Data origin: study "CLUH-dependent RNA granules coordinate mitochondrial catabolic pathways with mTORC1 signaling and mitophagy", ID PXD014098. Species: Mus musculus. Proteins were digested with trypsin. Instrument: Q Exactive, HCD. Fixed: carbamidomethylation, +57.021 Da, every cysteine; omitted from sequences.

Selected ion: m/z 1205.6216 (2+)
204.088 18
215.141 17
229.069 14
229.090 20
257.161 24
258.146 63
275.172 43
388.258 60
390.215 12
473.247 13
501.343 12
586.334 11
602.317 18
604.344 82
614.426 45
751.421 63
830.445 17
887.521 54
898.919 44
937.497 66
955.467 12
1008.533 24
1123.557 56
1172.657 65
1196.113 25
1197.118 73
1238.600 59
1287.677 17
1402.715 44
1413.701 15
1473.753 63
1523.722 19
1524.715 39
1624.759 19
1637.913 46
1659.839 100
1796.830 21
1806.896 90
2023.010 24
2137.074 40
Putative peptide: KGGFTIFWADDGLDTGDLLLQK
Estimated probability: 0.99
Precursor error: +2.9 ppm | Bonds covered: 13 of 21 | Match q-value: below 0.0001 | Source protein: Cytosolic 10-formyltetrahydrofolate dehydrogenase (Aldh1l1, Q8R0Y6) | Location: 129-150 | Residues whose order the peaks leave open: K1-F4, T5-I6, G12-D14, G16-D17, Q21-K22
What each peak is: 275.172 = y2 +QK | 388.258 = y3 +L | 501.343 = y4 +L | 614.426 = y5 +L | 887.521 = y8 +TGD | 1172.657 = y11 +GLD | 1287.677 = y12 +D | 1402.715 = y13 +D | 1473.753 = y14 +A | 1659.839 = y15 +W | 1806.896 = y16 +F | 390.215 = b4 | 604.344 = b6 +TI | 751.421 = b7 +F | 937.497 = b8 +W | 1008.533 = b9 +A | 1123.557 = b10 +D | 1238.600 = b11 +D | 1523.722 = b14 +GLD | 1624.759 = b15 +T | 1796.830 = b17 +GD | 898.919 = b17 2+ | 955.467 = b18 2+ +L | 2023.010 = b19 +L | 257.161 = y2-H2O | 258.146 = y2-NH3 | 473.247 = b5-H2O | 586.334 = b6-H2O | 1197.118 = precursor-NH3 2+ | 215.141 = int. TI